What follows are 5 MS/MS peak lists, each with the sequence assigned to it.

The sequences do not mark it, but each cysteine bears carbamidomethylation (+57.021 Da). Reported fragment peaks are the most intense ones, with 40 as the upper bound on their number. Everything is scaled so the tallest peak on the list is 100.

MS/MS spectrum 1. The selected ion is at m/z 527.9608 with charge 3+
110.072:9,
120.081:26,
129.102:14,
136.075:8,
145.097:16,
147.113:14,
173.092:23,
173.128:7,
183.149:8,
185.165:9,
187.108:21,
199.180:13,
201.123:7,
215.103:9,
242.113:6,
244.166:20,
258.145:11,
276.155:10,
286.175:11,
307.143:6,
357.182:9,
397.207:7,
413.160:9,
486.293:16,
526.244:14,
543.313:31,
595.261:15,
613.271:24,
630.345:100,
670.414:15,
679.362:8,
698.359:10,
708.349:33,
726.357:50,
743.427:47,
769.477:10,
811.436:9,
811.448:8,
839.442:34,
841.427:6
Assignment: M[+15.9949]QHLSLLLSGPLEK
Estimated probability: 99%
Other candidates: none
PTMs: oxidation on M1 | Neutral mass: 1580.861 Da
Ion assignments: 110.072 -> Imm-H; 129.102 -> y1-H2O; 147.113 -> y1; 173.128 -> internal LS-CO; 201.123 -> internal LS; 242.113 -> internal SGP; 258.145 -> y2-H2O; 276.155 -> y2; 307.143 -> b5++; 397.207 -> internal GPLE; 413.160 -> b3; 486.293 -> y4; 526.244 -> b4; 543.313 -> y5; 595.261 -> b5-H2O; 613.271 -> b5; 630.345 -> y6; 708.349 -> b6-H2O; 726.357 -> b6; 743.427 -> y7; 811.448 -> a7; 839.442 -> b7

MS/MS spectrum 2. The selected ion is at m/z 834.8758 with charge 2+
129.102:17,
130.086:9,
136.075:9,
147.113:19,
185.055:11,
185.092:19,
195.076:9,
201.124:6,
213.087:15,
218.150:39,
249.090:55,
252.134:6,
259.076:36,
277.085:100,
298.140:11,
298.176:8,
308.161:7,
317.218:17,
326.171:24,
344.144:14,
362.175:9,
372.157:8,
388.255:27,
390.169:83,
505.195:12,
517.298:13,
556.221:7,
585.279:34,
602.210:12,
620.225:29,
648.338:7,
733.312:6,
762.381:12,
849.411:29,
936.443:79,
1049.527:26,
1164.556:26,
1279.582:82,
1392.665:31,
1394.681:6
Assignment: M[+15.9949]EIDDLSSNMEAVAK
Estimated probability: 99%
Other candidates: none
PTMs: oxidation on M1 | Neutral mass: 1667.737 Da
Ion assignments: 129.102 -> y1-H2O; 130.086 -> y1-NH3; 147.113 -> y1; 201.124 -> y2-NH3; 213.087 -> b2-CH4SO; 218.150 -> y2; 249.090 -> a2; 259.076 -> b2-H2O; 277.085 -> b2; 317.218 -> y3; 326.171 -> b3-CH4SO; 344.144 -> internal IDD; 362.175 -> a3; 372.157 -> b3-H2O; 388.255 -> y4; 390.169 -> b3; 505.195 -> b4; 517.298 -> y5; 556.221 -> b5-CH4SO; 602.210 -> b5-H2O; 620.225 -> b5; 648.338 -> y6; 733.312 -> b6; 762.381 -> y7; 849.411 -> y8; 936.443 -> y9; 1049.527 -> y10; 1164.556 -> y11; 1279.582 -> y12; 1392.665 -> y13

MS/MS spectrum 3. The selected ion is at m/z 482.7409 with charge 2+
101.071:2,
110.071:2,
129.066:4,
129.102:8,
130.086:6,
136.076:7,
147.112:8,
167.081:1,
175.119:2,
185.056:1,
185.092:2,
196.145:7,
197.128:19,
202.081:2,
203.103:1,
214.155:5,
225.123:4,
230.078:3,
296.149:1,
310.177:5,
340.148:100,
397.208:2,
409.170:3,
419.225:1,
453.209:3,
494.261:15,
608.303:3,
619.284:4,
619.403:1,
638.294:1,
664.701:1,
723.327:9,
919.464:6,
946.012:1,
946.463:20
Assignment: QIDNPSYK
Estimated probability: 99%
Other candidates: none
PTMs: none | Neutral mass: 963.467 Da
Ion assignments: 101.071 -> a1; 129.102 -> y1-H2O; 130.086 -> y1-NH3; 136.076 -> Imm-Y; 147.112 -> y1; 167.081 -> internal PS-H2O; 185.092 -> internal PS; 202.081 -> internal DN-CO; 214.155 -> a2; 225.123 -> b2-NH3; 230.078 -> internal DN; 310.177 -> y2; 340.148 -> b3-NH3; 397.208 -> y3; 453.209 -> b4-H2O; 494.261 -> y4; 608.303 -> y5; 723.327 -> y6

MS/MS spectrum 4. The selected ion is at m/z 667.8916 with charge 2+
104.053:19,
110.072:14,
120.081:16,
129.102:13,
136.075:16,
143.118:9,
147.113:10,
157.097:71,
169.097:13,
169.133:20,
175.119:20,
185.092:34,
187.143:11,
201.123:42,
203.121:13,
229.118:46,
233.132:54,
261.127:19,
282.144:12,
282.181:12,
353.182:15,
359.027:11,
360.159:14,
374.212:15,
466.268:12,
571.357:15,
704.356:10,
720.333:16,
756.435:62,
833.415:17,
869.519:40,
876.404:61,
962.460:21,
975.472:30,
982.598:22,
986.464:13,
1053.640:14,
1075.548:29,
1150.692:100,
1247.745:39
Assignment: SPPALLGQPVTVR
Estimated probability: 99%
Other candidates: none
PTMs: none | Neutral mass: 1333.769 Da
Ion assignments: 157.097 -> a2; 169.097 -> internal PA; 175.119 -> y1; 185.092 -> b2; 201.123 -> internal VT; 282.144 -> b3; 282.181 -> internal PAL; 353.182 -> b4; 466.268 -> b5; 571.357 -> y5; 756.435 -> y7; 869.519 -> y8; 982.598 -> y9; 1053.640 -> y10; 1150.692 -> y11; 1247.745 -> y12

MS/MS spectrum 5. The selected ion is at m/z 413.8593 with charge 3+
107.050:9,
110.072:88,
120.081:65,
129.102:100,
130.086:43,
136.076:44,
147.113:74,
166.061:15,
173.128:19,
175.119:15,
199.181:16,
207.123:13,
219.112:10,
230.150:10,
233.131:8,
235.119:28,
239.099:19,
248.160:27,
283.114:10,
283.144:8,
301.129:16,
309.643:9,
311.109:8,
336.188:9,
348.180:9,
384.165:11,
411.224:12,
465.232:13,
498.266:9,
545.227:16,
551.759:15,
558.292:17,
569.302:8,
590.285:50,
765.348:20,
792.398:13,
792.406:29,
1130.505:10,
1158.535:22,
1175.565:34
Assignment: M[+15.9949]YHPHFYTK
Estimated probability: 99%
Other candidates: none
PTMs: oxidation on M1 | Neutral mass: 1238.556 Da
Ion assignments: 110.072 -> Imm-H; 120.081 -> Imm-F; 129.102 -> y1-H2O; 130.086 -> y1-NH3; 136.076 -> Imm-Y; 147.113 -> y1; 207.123 -> internal HP-CO; 230.150 -> y2-H2O; 235.119 -> internal HP; 248.160 -> y2; 283.114 -> a2; 301.129 -> internal YH; 311.109 -> b2; 348.180 -> y5++; 384.165 -> b3-CH4SO; 411.224 -> y3; 465.232 -> y7++; 558.292 -> y4; 765.348 -> b6-CH4SO; 792.406 -> y6

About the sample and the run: The specimen is from Danio rerio. Peptides were generated by digestion with trypsin. The measurements were made on Q Exactive. Charge deconvolution was applied to those fragments whose charge was readable.